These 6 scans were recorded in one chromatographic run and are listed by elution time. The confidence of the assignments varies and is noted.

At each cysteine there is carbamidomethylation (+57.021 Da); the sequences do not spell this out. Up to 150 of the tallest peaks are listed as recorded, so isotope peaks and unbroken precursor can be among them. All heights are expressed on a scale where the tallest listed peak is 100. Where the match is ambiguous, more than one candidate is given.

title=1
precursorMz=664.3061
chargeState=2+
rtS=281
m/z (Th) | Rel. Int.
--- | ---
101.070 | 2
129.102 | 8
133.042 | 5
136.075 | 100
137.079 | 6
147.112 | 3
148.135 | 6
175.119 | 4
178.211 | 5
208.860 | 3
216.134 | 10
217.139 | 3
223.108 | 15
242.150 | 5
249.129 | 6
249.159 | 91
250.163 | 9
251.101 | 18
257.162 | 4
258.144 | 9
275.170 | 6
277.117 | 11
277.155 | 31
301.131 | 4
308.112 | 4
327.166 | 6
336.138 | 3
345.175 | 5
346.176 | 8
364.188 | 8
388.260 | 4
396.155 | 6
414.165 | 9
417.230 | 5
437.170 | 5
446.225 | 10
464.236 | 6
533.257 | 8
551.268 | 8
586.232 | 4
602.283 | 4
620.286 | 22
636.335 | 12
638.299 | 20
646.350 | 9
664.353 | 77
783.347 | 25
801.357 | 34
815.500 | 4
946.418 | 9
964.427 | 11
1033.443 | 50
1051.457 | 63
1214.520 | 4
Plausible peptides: none found
Neutral mass: 1326.598 Da

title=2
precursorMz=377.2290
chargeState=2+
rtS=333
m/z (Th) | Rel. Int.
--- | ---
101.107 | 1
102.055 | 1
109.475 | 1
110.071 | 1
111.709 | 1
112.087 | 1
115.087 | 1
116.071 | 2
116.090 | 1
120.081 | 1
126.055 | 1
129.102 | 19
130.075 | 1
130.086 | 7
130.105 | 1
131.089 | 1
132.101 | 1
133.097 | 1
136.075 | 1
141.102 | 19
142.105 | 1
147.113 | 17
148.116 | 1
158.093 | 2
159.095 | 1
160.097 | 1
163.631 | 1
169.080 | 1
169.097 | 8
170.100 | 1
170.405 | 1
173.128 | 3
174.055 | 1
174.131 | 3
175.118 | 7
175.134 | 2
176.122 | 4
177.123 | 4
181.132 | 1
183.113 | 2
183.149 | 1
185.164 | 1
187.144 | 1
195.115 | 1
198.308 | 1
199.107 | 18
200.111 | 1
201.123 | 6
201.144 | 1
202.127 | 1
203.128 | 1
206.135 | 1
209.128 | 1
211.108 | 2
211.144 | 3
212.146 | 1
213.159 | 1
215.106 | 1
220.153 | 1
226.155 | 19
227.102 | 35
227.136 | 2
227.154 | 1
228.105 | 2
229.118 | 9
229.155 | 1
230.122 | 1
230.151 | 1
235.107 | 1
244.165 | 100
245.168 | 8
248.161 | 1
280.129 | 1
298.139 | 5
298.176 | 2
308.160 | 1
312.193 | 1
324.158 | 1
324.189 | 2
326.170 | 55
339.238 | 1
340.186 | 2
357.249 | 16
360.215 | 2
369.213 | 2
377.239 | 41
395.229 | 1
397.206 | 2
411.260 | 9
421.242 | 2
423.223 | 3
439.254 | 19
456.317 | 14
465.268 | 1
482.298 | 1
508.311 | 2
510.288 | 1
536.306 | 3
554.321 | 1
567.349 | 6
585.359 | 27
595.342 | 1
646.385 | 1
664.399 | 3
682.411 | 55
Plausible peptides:
1. APEVLPK, fairly high
Theoretical neutral mass: 752.4432 Da
Neutral mass: 752.443 Da
Marked peaks:
y2 244.165
internal PEV 326.170
y6 682.411
internal PE 227.102
y5 585.359
internal PEVL 439.254
y1-H2O 129.102
a2 141.102
y2-H2O 226.155
internal PE-CO 199.107
y1 147.113
y3 357.249
y4 456.317
internal EV 229.118
b2 169.097
y2 iso1 245.168
y1-NH3 130.086
internal EV-CO 201.123
y5-H2O 567.349
b3 298.139
internal PEVLP 536.306
y6-H2O 664.399
internal LP 211.144
b4 397.206
internal PE iso1 228.105
internal EV-H2O 211.108
a4 369.213
y2-NH3 227.136
internal EV-CO iso1 202.127
immonium K 101.107
internal VL-CO 185.164
internal PE-CO iso1 200.111
a5 482.298
internal LP-CO 183.149
immonium E 102.055
internal PEV-H2O 308.160
internal VL 213.159
y3-H2O 339.238
b3-H2O 280.129
a2 iso1 142.105
y1-H2O iso1 130.105
b2 iso1 170.100
internal EV iso1 230.122
y1 iso1 148.116
b5 510.288
internal LP iso1 212.146
y1-NH3 iso1 131.089

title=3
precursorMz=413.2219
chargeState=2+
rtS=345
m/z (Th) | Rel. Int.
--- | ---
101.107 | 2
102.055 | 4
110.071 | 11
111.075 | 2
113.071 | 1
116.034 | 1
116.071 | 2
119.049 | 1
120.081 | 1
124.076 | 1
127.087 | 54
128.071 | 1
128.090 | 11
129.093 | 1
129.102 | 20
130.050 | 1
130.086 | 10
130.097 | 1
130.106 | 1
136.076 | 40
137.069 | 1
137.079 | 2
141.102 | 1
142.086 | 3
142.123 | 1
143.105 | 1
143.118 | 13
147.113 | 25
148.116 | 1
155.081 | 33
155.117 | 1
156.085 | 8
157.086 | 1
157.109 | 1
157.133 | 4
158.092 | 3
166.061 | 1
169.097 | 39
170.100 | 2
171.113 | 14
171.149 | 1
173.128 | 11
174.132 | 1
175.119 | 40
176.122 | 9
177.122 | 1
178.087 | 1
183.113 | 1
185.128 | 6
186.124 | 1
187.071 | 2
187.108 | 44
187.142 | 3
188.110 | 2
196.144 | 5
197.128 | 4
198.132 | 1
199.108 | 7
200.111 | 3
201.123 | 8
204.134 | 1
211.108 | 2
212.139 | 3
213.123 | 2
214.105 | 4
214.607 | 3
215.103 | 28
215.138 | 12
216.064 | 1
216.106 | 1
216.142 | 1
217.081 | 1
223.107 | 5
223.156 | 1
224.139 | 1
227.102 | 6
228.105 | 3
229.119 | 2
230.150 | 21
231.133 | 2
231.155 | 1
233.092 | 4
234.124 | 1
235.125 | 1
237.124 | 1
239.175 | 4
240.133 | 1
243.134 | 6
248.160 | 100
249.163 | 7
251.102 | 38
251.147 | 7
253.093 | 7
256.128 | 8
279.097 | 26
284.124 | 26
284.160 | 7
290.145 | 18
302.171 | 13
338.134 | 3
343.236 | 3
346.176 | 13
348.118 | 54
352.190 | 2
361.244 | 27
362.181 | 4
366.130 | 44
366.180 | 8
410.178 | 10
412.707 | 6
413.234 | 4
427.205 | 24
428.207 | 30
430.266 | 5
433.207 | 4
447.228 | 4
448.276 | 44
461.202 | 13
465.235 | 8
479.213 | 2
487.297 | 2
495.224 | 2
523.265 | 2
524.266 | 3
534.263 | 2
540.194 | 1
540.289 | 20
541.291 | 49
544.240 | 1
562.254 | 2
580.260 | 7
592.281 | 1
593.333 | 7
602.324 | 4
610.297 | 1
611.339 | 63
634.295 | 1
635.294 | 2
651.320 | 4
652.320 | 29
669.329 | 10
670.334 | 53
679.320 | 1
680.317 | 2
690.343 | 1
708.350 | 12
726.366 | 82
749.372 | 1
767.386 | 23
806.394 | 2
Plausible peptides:
1. VDYSITK, high
Theoretical neutral mass: 824.4280 Da
Neutral mass: 824.429 Da
Marked peaks:
y2 248.160
y6 726.366
y5 611.339
internal DYS-H2O 348.118
internal DYS 366.130
y4 448.276
a2 187.108
immonium Y 136.076
b2 215.103
y3 361.244
y1 147.113
y2-H2O 230.150
y1-H2O 129.102
internal SIT 302.171
y6-H2O 708.350
y1-NH3 130.086
internal YSIT 465.235
y5-H2O 593.333
internal SIT-H2O 284.160
y2 iso1 249.163
y4-H2O 430.266
y3-H2O 343.236
internal DYSI 479.213
y2-NH3 231.133
immonium Y iso1 137.079
a2 iso1 188.110
immonium K 101.107
b2 iso1 216.106
y2-H2O iso1 231.155
y1 iso1 148.116

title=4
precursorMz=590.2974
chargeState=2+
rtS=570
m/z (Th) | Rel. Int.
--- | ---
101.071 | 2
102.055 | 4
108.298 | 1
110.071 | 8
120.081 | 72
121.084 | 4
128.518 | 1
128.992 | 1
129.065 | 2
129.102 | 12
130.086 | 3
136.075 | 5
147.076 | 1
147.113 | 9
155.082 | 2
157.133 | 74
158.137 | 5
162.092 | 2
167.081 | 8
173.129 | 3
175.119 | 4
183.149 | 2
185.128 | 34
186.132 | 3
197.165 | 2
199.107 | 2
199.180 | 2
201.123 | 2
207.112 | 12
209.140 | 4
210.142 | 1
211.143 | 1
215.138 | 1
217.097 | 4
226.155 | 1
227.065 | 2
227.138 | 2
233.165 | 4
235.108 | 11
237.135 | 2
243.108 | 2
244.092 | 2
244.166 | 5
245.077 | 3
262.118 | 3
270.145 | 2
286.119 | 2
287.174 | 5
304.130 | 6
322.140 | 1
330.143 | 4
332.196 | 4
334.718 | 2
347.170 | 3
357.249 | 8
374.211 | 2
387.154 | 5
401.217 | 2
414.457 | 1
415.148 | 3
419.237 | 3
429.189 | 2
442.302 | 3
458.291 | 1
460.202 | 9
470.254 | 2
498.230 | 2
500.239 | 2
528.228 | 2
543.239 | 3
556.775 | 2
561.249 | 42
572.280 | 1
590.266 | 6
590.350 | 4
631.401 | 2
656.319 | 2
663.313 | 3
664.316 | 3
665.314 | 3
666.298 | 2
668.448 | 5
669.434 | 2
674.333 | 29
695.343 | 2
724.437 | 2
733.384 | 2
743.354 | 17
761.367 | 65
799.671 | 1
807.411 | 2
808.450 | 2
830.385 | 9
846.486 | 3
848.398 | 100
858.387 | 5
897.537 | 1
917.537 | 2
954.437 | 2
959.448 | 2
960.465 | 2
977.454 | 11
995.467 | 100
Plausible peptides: no confident match
Neutral mass: 1178.580 Da

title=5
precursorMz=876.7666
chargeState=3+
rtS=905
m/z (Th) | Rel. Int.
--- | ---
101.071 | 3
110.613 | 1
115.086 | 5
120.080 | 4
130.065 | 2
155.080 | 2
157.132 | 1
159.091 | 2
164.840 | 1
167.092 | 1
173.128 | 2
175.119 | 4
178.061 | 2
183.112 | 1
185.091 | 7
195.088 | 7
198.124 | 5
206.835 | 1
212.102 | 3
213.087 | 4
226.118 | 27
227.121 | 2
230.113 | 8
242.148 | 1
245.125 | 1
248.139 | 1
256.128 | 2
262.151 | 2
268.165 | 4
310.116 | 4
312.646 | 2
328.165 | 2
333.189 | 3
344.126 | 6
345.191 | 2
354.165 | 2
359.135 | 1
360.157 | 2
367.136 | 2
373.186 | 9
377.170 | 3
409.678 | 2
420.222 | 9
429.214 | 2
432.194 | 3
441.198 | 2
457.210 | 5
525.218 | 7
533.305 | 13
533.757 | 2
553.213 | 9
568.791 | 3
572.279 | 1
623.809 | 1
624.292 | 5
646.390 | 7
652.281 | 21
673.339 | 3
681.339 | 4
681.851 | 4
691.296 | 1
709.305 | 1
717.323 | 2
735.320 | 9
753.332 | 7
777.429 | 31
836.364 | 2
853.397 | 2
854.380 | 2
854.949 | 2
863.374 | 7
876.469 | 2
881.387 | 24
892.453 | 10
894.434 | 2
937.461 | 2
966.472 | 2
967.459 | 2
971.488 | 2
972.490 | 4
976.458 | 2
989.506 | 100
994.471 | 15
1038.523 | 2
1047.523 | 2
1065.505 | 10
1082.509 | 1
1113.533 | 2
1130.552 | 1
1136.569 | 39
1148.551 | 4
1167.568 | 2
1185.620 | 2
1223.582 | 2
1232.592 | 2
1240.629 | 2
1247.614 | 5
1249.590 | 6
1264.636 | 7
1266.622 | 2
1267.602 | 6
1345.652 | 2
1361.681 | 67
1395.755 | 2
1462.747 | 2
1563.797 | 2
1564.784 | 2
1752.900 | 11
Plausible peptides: unidentified
Neutral mass: 2627.278 Da

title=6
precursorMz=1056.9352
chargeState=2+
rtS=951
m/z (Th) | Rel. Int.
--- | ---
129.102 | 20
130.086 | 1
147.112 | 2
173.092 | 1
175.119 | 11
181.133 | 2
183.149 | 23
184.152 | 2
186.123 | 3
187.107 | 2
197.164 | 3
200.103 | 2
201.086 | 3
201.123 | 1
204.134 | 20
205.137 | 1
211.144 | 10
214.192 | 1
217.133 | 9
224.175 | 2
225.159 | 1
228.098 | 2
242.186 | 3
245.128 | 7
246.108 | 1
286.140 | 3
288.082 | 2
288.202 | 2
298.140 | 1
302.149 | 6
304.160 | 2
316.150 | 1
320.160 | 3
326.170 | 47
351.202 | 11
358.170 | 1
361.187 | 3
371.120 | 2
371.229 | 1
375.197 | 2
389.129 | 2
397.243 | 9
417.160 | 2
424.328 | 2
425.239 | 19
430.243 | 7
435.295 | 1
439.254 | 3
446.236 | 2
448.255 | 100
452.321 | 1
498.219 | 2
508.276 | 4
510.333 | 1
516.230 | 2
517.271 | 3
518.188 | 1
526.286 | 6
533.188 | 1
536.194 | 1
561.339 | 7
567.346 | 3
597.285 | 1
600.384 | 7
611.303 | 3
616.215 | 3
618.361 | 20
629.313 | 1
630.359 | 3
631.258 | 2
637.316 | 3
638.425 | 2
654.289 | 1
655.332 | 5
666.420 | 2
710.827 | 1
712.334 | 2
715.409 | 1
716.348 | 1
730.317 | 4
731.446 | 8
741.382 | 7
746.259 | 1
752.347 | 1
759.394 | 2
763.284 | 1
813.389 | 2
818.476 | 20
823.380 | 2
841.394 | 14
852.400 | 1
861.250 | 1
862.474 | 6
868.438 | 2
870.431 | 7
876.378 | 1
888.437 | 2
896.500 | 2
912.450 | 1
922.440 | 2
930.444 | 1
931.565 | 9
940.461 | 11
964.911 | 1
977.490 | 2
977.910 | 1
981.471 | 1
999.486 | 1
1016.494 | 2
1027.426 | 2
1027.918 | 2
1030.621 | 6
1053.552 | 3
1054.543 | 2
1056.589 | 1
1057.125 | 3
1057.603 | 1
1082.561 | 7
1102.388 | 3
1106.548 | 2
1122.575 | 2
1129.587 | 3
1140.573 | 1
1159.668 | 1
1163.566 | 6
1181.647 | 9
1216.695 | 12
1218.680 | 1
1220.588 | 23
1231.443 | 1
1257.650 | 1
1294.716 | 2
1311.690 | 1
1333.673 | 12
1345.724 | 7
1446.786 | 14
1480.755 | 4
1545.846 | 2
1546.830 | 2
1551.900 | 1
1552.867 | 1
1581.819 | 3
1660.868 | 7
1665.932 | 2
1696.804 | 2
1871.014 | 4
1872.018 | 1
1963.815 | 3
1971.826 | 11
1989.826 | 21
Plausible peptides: none found
Neutral mass: 2111.856 Da

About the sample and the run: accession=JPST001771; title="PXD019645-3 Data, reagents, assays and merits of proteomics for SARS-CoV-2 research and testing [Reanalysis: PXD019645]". Sample details: material: cells. Protein cleavage by trypsin. Note that the instrument was Orbitrap Fusion Lumos.